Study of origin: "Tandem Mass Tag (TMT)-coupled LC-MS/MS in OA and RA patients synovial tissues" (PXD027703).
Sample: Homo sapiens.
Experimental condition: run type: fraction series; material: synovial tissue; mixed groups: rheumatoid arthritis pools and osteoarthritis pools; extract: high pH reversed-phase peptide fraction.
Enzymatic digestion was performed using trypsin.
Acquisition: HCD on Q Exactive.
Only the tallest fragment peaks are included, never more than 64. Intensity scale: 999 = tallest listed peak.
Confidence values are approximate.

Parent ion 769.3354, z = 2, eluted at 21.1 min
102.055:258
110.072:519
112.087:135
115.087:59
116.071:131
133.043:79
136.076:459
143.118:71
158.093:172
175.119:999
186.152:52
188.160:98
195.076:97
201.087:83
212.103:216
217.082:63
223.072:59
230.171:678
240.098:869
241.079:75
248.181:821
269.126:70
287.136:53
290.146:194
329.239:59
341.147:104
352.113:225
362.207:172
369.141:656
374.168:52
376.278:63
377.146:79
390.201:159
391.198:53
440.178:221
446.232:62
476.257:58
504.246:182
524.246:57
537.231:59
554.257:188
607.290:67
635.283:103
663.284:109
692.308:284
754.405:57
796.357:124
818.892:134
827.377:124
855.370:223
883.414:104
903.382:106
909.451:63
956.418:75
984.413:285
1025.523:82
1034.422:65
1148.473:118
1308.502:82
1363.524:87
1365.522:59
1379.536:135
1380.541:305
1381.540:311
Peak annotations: {"102.055": "imm(E)", "112.087": "imm(R-NH3)", "133.043": "imm(C(cam))", "136.076": "imm(Y)", "158.093": "y1-NH3", "175.119": "y1", "230.171": "intact tag", "287.136": "y2-NH3", "362.207": "a1", "374.168": "y3-NH3", "390.201": "b1", "391.198": "y3", "476.257": "a2", "504.246": "b2", "537.231": "y4-NH3", "554.257": "y4", "607.290": "a3", "635.283": "b3", "692.308": "b4", "827.377": "a5", "855.370": "b5", "903.382": "y7", "956.418": "a6", "984.413": "b6", "1034.422": "y8", "1148.473": "y9"}
Best hit: (+229.16)-C(+57.02)NMGYEYSER [99%]
PTMs: a TMT 6/10/11-plex tag on the N-terminus and carbamidomethylation on C1; Elemental formula: C61[13C]4H97N16[15N]O22S2; Calculated mass: 1536.6540 Da; Precursor mass error: +1.5 ppm; Explained intensity: 44%; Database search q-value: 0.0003; Measured neutral mass: 1536.656 Da; Residues the ladder does not order: S8-E9